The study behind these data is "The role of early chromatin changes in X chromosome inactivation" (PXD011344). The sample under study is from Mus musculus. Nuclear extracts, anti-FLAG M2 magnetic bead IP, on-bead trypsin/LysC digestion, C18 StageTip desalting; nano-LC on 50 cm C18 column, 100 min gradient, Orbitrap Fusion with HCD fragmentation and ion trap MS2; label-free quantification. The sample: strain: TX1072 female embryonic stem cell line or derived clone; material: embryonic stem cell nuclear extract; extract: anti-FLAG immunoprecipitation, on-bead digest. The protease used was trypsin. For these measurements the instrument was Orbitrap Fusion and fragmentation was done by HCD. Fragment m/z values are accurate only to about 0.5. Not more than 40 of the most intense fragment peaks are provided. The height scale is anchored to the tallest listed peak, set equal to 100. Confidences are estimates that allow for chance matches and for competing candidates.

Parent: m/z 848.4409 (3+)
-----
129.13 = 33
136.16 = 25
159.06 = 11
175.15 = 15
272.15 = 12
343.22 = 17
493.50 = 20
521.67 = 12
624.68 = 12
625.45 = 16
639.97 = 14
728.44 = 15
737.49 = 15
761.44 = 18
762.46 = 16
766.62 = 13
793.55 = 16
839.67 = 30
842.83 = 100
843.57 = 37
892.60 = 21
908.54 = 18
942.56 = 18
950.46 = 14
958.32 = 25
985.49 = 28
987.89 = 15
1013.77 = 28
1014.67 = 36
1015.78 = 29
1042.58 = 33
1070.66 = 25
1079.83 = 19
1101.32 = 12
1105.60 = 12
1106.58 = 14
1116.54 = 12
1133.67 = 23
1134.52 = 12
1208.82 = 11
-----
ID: KGSLQDVDVAGFGNLGHSASFLAPR (very high)
Modifications: none
Intensity explained: 57%
Protein's organism: Mus musculus
Observed mass: 2542.301 Da
Peaks accounted for:
-----
129.13 = 33 unassigned
136.16 = 25 unassigned
159.06 = 11 unassigned
175.15 = 15 y1
272.15 = 12 y2
343.22 = 17 y3
493.50 = 20 y9^2
521.67 = 12 unassigned
624.68 = 12 unassigned
625.45 = 16 unassigned
639.97 = 14 unassigned
728.44 = 15 b7
737.49 = 15 y14^2
761.44 = 18 y7
762.46 = 16 unassigned
766.62 = 13 unassigned
793.55 = 16 unassigned
839.67 = 30 b17-18^2
842.83 = 100 precursor-18^3
843.57 = 37 b8
892.60 = 21 unassigned
908.54 = 18 y18^2
942.56 = 18 b9
950.46 = 14 unassigned
958.32 = 25 y19^2
985.49 = 28 y9
987.89 = 15 unassigned
1013.77 = 28 b10
1014.67 = 36 unassigned
1015.78 = 29 unassigned
1042.58 = 33 y10
1070.66 = 25 b11
1079.83 = 19 y21^2
1101.32 = 12 b22^2
1105.60 = 12 unassigned
1106.58 = 14 unassigned
1116.54 = 12 unassigned
1133.67 = 23 unassigned
1134.52 = 12 unassigned
1208.82 = 11 unassigned
-----